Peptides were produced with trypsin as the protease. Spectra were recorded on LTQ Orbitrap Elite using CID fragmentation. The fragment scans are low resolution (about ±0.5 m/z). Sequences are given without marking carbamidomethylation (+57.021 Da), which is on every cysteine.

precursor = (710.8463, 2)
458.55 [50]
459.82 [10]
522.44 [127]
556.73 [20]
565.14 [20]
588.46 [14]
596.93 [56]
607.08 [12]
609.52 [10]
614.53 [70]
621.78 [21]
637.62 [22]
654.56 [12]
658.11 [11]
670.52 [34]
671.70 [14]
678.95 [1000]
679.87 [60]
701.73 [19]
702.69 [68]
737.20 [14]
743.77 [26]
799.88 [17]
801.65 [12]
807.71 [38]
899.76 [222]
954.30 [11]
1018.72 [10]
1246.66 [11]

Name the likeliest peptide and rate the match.
  IDRNDAVDSM(+15.99)LR (high)

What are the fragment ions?
y4 522.44; y10 2+ 596.93; b5 614.53; y5 637.62; y7 807.71; b8 899.76

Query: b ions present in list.
b5 and b8.